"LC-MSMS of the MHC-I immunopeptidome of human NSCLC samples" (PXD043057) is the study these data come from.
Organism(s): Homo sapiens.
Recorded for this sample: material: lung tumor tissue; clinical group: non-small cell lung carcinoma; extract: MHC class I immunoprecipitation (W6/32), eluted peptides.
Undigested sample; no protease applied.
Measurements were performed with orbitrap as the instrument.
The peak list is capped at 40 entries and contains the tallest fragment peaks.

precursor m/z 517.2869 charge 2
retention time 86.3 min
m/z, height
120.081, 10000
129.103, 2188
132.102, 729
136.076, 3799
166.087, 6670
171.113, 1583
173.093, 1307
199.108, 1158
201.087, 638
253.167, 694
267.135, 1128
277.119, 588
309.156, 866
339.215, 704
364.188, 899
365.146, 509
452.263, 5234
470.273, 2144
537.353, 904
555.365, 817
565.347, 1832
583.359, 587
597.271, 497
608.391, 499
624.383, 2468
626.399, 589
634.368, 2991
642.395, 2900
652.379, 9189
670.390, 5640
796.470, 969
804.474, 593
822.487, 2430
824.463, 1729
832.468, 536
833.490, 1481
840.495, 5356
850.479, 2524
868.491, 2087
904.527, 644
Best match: EAIRISPTF 0.99
PTMs: none | Chemical formula: C47H76N12O14 | Theoretical neutral mass: 1032.5604 Da | Precursor error: -1.1 ppm | Intensity explained: 72% | Bonds covered: 7 of 8 | Protein: UDP-N-acetylglucosamine--peptide N-acetylglucosaminyltransferase 110 kDa subunit (OGT, O15294) | Organism: Homo sapiens
Fragment matches: imm(F) 120.081, y1 166.087, internal PT-28 171.113, a2 173.093, internal PT 199.108, b2 201.087, y2 267.135, y3 364.188, b4-18 452.263, b4 470.273, a5 555.365, b5-18 565.347, b5 583.359, a6 642.395, b6-18 652.379, b6 670.390, y7 833.490, a8 840.495, b8-18 850.479, b8 868.491, y8 904.527